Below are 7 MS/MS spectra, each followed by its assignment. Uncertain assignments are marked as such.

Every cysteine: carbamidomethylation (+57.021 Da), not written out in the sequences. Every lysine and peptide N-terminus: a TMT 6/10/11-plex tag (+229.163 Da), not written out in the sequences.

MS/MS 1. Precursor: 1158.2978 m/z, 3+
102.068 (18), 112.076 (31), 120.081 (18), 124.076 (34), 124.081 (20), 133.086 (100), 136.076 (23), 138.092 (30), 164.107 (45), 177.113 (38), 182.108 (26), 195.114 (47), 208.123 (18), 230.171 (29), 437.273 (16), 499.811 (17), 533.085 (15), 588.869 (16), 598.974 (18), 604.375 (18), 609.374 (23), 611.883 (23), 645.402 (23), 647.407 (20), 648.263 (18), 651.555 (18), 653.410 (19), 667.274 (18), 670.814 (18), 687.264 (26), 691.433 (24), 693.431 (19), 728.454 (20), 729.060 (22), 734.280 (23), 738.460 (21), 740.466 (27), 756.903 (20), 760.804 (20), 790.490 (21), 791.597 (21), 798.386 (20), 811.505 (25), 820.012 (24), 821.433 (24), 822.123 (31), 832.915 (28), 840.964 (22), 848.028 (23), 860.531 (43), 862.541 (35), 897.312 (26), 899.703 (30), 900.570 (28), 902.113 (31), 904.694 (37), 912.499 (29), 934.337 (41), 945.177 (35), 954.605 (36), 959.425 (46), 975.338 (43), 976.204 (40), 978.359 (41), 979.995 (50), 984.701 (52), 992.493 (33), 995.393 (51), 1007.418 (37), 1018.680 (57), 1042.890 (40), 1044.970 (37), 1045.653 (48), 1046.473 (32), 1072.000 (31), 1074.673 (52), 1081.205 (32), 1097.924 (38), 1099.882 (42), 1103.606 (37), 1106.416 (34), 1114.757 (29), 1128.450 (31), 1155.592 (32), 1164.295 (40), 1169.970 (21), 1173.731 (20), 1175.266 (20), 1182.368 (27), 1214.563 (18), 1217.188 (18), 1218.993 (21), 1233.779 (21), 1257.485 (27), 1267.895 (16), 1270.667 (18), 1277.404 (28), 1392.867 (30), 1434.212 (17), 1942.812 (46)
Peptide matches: unknown
Observed mass: 3471.872 Da

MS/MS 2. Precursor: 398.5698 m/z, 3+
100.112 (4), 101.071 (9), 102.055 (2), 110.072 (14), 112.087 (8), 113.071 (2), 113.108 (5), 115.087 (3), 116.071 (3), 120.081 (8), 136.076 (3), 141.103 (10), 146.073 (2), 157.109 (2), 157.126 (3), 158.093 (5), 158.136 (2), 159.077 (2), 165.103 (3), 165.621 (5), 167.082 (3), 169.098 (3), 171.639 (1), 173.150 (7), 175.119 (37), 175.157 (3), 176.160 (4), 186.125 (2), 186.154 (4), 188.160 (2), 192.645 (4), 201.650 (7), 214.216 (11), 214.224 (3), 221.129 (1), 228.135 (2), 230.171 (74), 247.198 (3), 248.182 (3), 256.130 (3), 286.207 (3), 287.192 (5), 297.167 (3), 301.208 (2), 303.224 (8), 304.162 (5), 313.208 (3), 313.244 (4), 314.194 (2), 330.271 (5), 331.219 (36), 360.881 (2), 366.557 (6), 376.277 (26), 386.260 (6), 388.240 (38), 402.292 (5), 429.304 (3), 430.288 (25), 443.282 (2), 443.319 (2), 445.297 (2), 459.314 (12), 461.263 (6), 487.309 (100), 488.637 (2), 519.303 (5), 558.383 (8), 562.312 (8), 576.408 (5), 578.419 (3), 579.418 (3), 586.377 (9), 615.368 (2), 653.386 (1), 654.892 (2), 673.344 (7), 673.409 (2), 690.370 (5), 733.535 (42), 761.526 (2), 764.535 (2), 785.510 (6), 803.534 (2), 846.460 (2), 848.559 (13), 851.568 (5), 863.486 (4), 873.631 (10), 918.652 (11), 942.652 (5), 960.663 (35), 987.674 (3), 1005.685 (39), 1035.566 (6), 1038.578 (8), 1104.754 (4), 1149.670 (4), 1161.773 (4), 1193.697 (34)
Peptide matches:
  TGVQTFRR | 90%
Protein match: Coatomer subunit alpha (COPA, P53621); Observed mass: 1192.688 Da
Matched peaks: {"imm(Q)": 101.071, "imm(R-NH3)": 112.087, "imm(F)": 120.081, "y1-H2O": 157.109, "y1-NH3": 158.093, "y1": 175.119, "whole tag": 230.171, "a1": 303.224, "y2-H2O": 313.208, "y2-NH3": 314.194, "b1": 331.219, "b2": 388.240, "a3": 459.314, "y3-NH3": 461.263, "b3": 487.309, "y4-NH3": 562.312, "b4": 615.368, "y5-NH3": 690.370, "b6-NH3": 846.460, "b6": 863.486, "parent": 1193.697}

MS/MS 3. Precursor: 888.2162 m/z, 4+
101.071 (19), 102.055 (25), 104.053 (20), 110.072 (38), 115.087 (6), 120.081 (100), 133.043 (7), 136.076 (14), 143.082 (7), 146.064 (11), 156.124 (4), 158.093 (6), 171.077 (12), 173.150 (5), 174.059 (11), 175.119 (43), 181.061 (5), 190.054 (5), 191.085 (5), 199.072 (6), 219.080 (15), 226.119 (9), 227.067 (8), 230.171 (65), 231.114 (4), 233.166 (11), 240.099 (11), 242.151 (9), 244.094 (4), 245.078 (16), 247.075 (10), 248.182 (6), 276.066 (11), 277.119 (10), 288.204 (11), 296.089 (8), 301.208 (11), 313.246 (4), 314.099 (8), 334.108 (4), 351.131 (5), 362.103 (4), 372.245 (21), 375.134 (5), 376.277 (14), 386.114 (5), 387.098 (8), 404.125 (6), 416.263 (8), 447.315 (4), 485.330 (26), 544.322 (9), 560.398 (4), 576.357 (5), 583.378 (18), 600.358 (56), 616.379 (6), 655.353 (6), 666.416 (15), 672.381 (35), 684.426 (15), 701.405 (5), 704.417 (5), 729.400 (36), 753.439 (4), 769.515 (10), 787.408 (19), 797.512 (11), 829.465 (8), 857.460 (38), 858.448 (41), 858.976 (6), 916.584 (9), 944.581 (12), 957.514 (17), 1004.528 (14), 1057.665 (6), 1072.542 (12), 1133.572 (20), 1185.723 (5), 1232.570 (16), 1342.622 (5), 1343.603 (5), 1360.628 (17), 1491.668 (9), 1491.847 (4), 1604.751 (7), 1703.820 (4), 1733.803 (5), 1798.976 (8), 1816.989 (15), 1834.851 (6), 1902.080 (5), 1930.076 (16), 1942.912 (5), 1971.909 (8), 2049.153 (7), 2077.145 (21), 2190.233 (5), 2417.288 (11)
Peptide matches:
  AALDEQFEPQKTLFIQCDVADQQQLR | 99%
Protein match: 15-hydroxyprostaglandin dehydrogenase [NAD(+)] (HPGD, P15428); Observed mass: 3548.836 Da
Matched peaks: {"imm(Q)": 101.071, "imm(E)": 102.055, "imm(F)": 120.081, "imm(C(cam))": 133.043, "y1-NH3": 158.093, "y1": 175.119, "int(PQ)": 226.119, "int(DE-H2O)": 227.067, "whole tag": 230.171, "int(IQ)": 242.151, "int(DQ)": 244.094, "int(DE)": 245.078, "int(CD)": 276.066, "int(FE)": 277.119, "y2": 288.204, "b1": 301.208, "b2": 372.245, "int(CDV)": 375.134, "int(QCD)": 404.125, "y3": 416.263, "b3": 485.330, "y4": 544.322, "int(PQK)": 583.378, "b4": 600.358, "y5-NH3": 655.353, "y5": 672.381, "int(PQKT)": 684.426, "a5": 701.405, "b5": 729.400, "y6": 787.408, "int(PQKTL)": 797.512, "a6": 829.465, "b6": 857.460, "y7": 858.448, "int(PQKTLF)": 944.581, "y8": 957.514, "b7": 1004.528, "y9": 1072.542, "b8": 1133.572, "y10": 1232.570, "y11-H2O": 1342.622, "y11-NH3": 1343.603, "y11": 1360.628, "b12-H2O": 1798.976, "b12": 1816.989, "a13": 1902.080, "b13": 1930.076, "a14": 2049.153, "b14": 2077.145, "b15": 2190.233, "y18": 2417.288}

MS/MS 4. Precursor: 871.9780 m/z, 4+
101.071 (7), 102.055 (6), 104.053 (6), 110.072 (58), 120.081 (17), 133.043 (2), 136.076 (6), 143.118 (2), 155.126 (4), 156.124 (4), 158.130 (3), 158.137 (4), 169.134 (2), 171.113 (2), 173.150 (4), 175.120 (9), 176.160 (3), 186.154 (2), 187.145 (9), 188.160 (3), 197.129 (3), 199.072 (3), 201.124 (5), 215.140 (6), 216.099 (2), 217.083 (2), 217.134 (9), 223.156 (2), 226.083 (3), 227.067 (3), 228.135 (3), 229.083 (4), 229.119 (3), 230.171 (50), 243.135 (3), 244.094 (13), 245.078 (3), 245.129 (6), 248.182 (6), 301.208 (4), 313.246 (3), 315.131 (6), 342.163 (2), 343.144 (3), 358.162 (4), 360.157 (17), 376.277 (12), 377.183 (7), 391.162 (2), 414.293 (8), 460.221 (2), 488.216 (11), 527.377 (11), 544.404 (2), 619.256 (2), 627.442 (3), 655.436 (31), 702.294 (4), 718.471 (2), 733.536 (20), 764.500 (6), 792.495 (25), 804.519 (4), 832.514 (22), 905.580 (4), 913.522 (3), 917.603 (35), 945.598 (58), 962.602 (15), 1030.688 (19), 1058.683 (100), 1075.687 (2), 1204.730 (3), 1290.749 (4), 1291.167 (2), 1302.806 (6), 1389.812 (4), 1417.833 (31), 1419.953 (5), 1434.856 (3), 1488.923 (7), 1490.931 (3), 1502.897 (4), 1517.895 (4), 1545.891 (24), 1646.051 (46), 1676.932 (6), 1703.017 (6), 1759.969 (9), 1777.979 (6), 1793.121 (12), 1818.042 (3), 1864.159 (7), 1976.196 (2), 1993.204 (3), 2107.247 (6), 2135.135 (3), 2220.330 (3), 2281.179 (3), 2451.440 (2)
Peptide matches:
  AILQHLGLESTCDDSIIVKEVCTVVAR | 99%
Protein match: Hexokinase-2 (HK2, P52789); Observed mass: 3483.883 Da
Matched peaks: {"imm(Q)": 101.071, "imm(E)": 102.055, "imm(H)": 110.072, "imm(C(cam))": 133.043, "y1": 175.120, "whole tag": 230.171, "b1": 301.208, "b2": 414.293, "int(VCTV)": 460.221, "b3": 527.377, "a4": 627.442, "b4": 655.436, "a5": 764.500, "b5": 792.495, "b6": 905.580, "b7": 962.602, "b8": 1075.687, "b9": 1204.730, "y9": 1290.749, "y10": 1389.812, "y11": 1502.897, "y13": 1703.017, "y14": 1818.042, "y18": 2281.179}

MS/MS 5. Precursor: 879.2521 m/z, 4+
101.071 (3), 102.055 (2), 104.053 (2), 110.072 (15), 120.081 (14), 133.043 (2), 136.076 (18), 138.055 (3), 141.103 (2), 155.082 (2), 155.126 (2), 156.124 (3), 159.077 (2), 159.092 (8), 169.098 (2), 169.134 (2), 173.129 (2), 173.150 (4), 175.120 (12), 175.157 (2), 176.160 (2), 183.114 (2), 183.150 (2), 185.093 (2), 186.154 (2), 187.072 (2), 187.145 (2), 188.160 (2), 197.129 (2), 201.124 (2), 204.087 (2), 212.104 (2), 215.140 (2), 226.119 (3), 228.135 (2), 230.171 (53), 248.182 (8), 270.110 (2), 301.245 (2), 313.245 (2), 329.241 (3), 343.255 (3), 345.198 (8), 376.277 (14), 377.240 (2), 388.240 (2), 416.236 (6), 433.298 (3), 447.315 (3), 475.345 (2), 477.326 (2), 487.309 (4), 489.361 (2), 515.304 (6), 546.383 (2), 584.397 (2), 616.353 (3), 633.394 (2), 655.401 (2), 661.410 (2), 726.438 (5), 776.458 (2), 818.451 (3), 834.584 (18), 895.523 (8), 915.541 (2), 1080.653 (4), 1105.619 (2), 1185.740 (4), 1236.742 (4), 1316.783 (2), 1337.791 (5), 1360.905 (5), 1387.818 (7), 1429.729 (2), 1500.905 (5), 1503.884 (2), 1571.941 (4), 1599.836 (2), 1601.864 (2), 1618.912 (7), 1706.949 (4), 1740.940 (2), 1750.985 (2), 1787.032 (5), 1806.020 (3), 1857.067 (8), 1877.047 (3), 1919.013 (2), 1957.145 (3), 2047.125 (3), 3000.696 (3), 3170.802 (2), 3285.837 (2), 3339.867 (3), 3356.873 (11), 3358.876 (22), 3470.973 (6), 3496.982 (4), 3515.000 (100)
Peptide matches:
  DAVTTTVTGAKDSVASTITGVMDKTK | 99%
Protein match: Perilipin-2 (PLIN2, Q99541); Observed mass: 3512.979 Da
Matched peaks: {"imm(M)": 104.053, "whole tag": 230.171, "b1": 345.198, "y1": 376.277, "a2": 388.240, "b2": 416.236, "y2": 477.326, "a3": 487.309, "b3": 515.304, "b4": 616.353, "y10 2+": 776.458, "b6": 818.451, "y3": 834.584, "y5": 1080.653, "y7": 1236.742, "y8": 1337.791, "b11": 1503.884, "b12": 1618.912}

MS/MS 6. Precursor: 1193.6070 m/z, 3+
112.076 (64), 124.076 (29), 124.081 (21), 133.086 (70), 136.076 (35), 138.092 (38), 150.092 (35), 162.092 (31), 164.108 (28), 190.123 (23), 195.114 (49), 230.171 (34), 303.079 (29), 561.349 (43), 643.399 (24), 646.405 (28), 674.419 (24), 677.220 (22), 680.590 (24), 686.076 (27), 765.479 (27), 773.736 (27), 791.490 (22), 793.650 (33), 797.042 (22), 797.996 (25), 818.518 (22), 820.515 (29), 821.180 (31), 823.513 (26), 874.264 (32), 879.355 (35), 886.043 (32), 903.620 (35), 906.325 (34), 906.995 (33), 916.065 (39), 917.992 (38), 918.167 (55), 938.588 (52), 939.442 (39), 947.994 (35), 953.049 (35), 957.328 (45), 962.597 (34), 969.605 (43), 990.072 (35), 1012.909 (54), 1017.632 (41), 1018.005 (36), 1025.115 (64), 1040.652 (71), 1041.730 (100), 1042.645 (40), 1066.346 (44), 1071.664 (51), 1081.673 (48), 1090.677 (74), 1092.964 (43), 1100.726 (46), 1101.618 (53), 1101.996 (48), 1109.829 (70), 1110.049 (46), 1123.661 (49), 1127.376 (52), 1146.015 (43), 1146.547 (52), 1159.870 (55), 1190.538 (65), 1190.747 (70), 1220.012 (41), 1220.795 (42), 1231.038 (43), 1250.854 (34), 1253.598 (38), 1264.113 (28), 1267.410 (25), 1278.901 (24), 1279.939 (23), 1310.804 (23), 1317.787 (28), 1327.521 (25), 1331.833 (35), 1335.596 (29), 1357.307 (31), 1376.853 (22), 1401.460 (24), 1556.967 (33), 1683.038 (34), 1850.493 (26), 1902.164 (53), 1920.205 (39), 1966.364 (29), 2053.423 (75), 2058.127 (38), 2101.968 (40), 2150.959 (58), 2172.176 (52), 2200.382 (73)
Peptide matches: unassigned
Observed mass: 3577.799 Da

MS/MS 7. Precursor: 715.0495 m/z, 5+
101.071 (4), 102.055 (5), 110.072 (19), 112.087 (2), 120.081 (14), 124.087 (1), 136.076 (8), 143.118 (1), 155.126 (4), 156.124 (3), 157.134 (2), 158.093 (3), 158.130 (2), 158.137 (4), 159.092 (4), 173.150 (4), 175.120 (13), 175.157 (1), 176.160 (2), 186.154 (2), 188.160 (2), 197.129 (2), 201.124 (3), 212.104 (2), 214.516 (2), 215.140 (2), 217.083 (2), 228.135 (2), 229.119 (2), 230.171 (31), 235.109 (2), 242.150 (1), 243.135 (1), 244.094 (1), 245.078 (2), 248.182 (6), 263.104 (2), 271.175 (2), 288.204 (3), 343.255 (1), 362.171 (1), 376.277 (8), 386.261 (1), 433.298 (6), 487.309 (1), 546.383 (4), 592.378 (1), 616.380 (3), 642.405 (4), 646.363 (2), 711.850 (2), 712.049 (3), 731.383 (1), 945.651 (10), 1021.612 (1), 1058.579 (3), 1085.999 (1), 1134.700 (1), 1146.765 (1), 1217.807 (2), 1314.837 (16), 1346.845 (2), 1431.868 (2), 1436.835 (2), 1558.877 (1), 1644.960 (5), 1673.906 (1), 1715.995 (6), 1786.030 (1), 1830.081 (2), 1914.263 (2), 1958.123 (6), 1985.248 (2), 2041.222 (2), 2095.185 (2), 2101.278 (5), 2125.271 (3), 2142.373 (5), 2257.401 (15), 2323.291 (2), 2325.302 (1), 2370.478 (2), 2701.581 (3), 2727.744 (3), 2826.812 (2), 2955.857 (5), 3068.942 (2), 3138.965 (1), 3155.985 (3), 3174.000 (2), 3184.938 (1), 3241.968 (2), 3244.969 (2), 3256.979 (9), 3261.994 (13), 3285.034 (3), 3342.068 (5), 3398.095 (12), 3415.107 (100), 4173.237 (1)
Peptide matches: unknown
Observed mass: 3570.211 Da

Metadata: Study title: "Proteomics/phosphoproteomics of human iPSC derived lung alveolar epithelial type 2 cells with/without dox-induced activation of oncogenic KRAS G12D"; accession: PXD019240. The specimen is from Homo sapiens. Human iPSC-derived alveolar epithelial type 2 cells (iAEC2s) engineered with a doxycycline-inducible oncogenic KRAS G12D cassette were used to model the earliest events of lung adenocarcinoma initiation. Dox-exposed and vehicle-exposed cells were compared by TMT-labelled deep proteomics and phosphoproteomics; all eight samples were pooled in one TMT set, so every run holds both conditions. The enzyme used for digestion was trypsin. Instrument = Q Exactive HF-X. The peak lists were processed by MaxQuant, which moves fragments of known charge to their 1+ m/z.